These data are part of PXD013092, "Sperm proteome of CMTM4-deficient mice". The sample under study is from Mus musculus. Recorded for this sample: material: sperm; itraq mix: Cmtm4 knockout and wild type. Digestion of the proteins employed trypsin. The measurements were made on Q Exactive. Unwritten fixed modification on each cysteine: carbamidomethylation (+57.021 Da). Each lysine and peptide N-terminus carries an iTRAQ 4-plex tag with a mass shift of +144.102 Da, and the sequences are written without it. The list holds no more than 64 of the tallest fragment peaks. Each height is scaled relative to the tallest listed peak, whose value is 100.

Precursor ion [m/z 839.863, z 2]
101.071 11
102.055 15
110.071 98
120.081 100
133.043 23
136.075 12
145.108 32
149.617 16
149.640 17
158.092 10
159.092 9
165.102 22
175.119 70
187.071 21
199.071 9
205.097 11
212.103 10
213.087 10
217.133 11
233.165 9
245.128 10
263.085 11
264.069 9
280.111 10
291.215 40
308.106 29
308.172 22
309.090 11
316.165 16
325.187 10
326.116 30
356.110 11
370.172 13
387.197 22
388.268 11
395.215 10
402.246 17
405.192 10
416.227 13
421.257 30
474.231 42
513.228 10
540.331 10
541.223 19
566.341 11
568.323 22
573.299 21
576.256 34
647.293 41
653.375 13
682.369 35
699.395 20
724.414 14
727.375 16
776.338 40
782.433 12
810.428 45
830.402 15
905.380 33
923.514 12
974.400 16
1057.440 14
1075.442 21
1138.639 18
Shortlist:
1. MEGNAEESTLFCF 0.99
Modified residues: only the fixed ones; Neutral mass: 1677.711 Da; Cleavage: one end was not made by the enzyme
Matched peaks:
326.116	y2
405.192	b2
576.256	b4
647.293	b5
776.338	b6
905.380	b7
308.106	y2-H2O
974.400	b8-H2O
1075.442	b9-H2O
102.055	immonium E
120.081	immonium F
133.043	immonium C(cam)
145.108	cleaved tag